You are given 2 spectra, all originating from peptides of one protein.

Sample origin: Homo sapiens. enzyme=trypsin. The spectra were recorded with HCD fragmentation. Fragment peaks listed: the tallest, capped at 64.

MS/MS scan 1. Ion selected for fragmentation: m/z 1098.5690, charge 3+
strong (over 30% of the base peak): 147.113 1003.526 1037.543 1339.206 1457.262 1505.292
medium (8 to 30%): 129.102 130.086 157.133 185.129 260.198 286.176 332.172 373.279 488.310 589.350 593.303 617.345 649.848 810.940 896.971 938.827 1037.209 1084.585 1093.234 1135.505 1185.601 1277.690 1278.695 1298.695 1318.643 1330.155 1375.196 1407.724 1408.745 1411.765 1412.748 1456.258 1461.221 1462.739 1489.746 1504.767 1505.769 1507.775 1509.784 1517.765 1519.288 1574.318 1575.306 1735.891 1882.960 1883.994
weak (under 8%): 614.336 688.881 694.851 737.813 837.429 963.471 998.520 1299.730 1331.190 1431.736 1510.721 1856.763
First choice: AITPPHPASQANIIFDITEGNLRDSFDIIK [probable, 90%]
Fragment assignments: 129.102 = y1-H2O, 130.086 = y1-NH3, 147.113 = y1, 157.133 = a2, 185.129 = b2, 260.198 = y2, 286.176 = b3, 332.172 = int PPH, 373.279 = y3, 488.310 = y4, 589.350 = a6, 593.303 = b12++, 617.345 = b6, 649.848 = b13++, 694.851 = y12-H2O++, 810.940 = y14++, 837.429 = y7, 998.520 = y17++, 1003.526 = y27+++, 1037.209 = y28+++, 1037.543 = b20++, 1185.601 = b12, 1277.690 = y11, 1278.695 = y11 M+1, 1298.695 = b13, 1330.155 = b25++, 1339.206 = y24++, 1407.724 = y25++, 1411.765 = b14, 1456.258 = y26++, 1461.221 = b27++, 1489.746 = y13-H2O, 1504.767 = y27++, 1507.775 = y13, 1517.765 = b28++, 1574.318 = b29++, 1735.891 = y15, 1882.960 = y16

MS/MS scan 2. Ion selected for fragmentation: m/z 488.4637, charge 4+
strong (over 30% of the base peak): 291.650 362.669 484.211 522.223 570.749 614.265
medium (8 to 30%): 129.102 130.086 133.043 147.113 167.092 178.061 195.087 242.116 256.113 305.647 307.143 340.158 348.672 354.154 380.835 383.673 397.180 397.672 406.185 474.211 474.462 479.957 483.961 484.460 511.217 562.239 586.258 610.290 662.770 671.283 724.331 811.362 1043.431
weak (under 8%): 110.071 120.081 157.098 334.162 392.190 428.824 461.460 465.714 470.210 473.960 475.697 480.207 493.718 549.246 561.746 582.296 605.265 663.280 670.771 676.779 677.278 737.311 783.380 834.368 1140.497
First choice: GHRC[Carbamidomethyl]VNSPGSFRC[Carbamidomethyl]EC[Carbamidomethyl]K [probable, 90%]
Fragment assignments: 110.071 = imm H, 120.081 = imm F, 129.102 = y1-H2O, 130.086 = y1-NH3, 133.043 = imm C(cam), 147.113 = y1, 167.092 = a2, 195.087 = b2, 242.116 = b6+++, 256.113 = b4++, 305.647 = b5++, 307.143 = y2, 334.162 = b3-NH3, 354.154 = b6-NH3++, 362.669 = b6++, 380.835 = y9+++, 397.180 = b7-H2O++, 397.672 = b7-NH3++, 406.185 = b7++, 474.211 = b9-H2O++, 483.961 = precursor-H2O++++, 484.211 = precursor-NH3++++, 484.460 = precursor-NH3++++ M+1, 493.718 = y7++, 511.217 = b4, 522.223 = y8++, 561.746 = y9-H2O++, 562.239 = y9-NH3++, 570.749 = y9++, 582.296 = a5, 586.258 = y14+++, 605.265 = y10-H2O++, 610.290 = b5, 614.265 = y10++, 662.770 = y11-NH3++, 671.283 = y11++, 724.331 = b6, 811.362 = b7, 1043.431 = y8, 1140.497 = y9

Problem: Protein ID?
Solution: Fibulin-1 (FBLN1, P23142).

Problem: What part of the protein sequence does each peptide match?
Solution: GHRCVNSPGSFRCECK (370-385), AITPPHPASQANIIFDITEGNLRDSFDIIK (620-649).

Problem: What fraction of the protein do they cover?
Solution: They account for 46 of the protein's 703 residues (7%).